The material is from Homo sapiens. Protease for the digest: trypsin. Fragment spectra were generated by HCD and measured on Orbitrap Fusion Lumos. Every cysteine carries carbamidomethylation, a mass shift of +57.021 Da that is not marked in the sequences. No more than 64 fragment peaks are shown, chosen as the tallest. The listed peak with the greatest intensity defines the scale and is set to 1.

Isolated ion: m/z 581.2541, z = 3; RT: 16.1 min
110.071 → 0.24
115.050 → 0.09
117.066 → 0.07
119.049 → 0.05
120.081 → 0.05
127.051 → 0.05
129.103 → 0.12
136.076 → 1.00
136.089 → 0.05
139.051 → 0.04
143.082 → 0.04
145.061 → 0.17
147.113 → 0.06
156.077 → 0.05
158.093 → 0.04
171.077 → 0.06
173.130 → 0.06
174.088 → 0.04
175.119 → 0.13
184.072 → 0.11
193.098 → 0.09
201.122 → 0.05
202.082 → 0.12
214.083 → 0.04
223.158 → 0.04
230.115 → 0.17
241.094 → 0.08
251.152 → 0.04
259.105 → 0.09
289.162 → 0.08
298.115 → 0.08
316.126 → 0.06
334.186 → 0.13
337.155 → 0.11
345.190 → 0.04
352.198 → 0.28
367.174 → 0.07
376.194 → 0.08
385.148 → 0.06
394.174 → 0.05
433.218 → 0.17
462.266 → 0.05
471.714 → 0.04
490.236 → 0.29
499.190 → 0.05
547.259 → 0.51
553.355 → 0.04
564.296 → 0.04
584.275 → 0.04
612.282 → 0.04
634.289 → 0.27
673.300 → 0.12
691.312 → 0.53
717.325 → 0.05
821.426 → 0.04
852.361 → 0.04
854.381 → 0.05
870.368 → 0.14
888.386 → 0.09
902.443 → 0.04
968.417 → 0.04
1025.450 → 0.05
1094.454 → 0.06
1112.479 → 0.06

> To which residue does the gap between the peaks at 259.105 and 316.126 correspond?
A gap of 57.021 fits glycine (G), residue mass 57.021.

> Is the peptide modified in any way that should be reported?
Negative.

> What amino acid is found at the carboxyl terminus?
Arginine, i.e. R.

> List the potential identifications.
GGSGGGGSISGGGYGSGGGSGGR
Probability correct: 99%
Competing matches: -

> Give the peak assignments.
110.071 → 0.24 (none)
115.050 → 0.09 (b_2)
117.066 → 0.07 (internal-GS-CO)
119.049 → 0.05 (none)
120.081 → 0.05 (none)
127.051 → 0.05 (internal-GS-H2O)
129.103 → 0.12 (none)
136.076 → 1.00 (imm(Y))
136.089 → 0.05 (none)
139.051 → 0.04 (none)
143.082 → 0.04 (none)
145.061 → 0.17 (internal-GS)
147.113 → 0.06 (none)
156.077 → 0.05 (none)
158.093 → 0.04 (y_1-NH3)
171.077 → 0.06 (none)
173.130 → 0.06 (internal-SI-CO)
174.088 → 0.04 (a_3)
175.119 → 0.13 (y_1)
184.072 → 0.11 (b_3-H2O)
193.098 → 0.09 (none)
201.122 → 0.05 (internal-SI)
202.082 → 0.12 (b_3)
214.083 → 0.04 (none)
223.158 → 0.04 (none)
230.115 → 0.17 (none)
241.094 → 0.08 (b_4-H2O)
251.152 → 0.04 (none)
259.105 → 0.09 (b_4)
289.162 → 0.08 (y_3)
298.115 → 0.08 (b_5-H2O)
316.126 → 0.06 (b_5)
334.186 → 0.13 (none)
337.155 → 0.11 (y_9-H2O^2+)
345.190 → 0.04 (none)
352.198 → 0.28 (none)
367.174 → 0.07 (none)
376.194 → 0.08 (y_4)
385.148 → 0.06 (none)
394.174 → 0.05 (none)
433.218 → 0.17 (y_5)
462.266 → 0.05 (none)
471.714 → 0.04 (none)
490.236 → 0.29 (y_6)
499.190 → 0.05 (b_8-H2O)
547.259 → 0.51 (y_7)
553.355 → 0.04 (none)
564.296 → 0.04 (none)
584.275 → 0.04 (none)
612.282 → 0.04 (b_9-H2O)
634.289 → 0.27 (y_8)
673.300 → 0.12 (y_9-H2O)
691.312 → 0.53 (y_9)
717.325 → 0.05 (b_10)
821.426 → 0.04 (none)
852.361 → 0.04 (none)
854.381 → 0.05 (y_10)
870.368 → 0.14 (b_13-H2O)
888.386 → 0.09 (b_13)
902.443 → 0.04 (none)
968.417 → 0.04 (y_12)
1025.450 → 0.05 (y_13)
1094.454 → 0.06 (y_14-H2O)
1112.479 → 0.06 (y_14)

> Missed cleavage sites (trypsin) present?
No site was missed.